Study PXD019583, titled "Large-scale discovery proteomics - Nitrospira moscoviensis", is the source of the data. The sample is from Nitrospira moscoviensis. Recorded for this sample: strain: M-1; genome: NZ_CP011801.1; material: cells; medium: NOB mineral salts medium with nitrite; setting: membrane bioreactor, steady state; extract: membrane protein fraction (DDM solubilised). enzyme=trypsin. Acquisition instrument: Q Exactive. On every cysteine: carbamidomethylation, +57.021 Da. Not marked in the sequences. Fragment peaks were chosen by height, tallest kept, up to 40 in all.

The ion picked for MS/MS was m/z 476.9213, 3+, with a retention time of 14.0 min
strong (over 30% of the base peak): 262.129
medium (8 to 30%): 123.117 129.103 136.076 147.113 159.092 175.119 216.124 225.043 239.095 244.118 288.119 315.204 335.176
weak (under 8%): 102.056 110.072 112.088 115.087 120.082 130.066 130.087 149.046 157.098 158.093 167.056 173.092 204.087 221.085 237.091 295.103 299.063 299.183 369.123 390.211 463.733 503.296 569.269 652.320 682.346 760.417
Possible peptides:
* RGRPSDAWLTNR (confidence 0.90)
PTMs: none | Theoretical neutral mass: 1427.7382 Da | Explained intensity: 17% | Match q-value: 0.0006 | Protein: Putative Transposon Tn7 transposition protein TnsB (NITMOv2_0119, A0A0K2GJK8) | Residues: 172-183 | Neutral mass: 1427.742 Da | Stretches of unproven order: R1-D6, A7-W8, T10-N11
Interpreted peaks: Imm-R-NH3 at 112.088, y1-NH3 at 158.093, Imm-W at 159.092, y1 at 175.119, b6^2 at 335.176, y3 at 390.211, b8^2 at 463.733, y4 at 503.296, b6-NH3 at 652.320, y6 at 760.417